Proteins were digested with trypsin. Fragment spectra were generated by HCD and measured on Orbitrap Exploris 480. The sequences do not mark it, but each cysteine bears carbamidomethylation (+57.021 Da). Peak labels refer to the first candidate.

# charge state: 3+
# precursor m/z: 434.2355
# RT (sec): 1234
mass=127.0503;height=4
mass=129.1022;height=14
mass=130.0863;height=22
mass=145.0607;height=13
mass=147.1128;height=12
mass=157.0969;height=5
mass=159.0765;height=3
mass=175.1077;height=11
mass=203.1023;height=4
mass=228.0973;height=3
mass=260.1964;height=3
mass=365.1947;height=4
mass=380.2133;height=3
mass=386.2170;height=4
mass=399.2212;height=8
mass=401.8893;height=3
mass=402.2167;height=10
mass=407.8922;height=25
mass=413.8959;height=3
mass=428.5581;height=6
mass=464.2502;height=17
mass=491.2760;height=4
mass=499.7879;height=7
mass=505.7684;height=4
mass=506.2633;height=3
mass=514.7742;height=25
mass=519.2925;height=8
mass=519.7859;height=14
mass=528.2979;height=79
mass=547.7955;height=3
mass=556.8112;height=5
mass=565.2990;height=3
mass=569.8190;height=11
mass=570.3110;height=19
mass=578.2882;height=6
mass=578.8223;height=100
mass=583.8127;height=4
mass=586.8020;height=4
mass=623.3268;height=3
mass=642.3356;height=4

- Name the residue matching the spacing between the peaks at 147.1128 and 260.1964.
  The spacing comes out at 113.0836. That corresponds to leucine or isoleucine (L/I), residue mass 113.0841.

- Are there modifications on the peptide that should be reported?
  Yes, report carbamylation on the N-terminus.

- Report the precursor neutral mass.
  Evaluating 3 × (m/z − 1.00728) gives 1299.685 Da.

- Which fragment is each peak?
  129.10 (y1-18), 130.09 (y1-17), 145.06 (b1), 147.11 (y1), 159.08 (internal-TG), 228.10 (b2-18), 260.20 (y2), 386.22 (y10(3+)), 428.56 (precursor-17(3+)), 491.28 (y8-17(2+)), 499.79 (y8(2+)), 519.29 (y9-18(2+)), 519.79 (y9-17(2+)), 528.30 (y9(2+)), 569.82 (y10-18(2+)), 570.31 (y10-17(2+)), 578.82 (y10(2+))

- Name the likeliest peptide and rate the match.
  (+43.01)-TTGTGRMRHLK, probability 0.90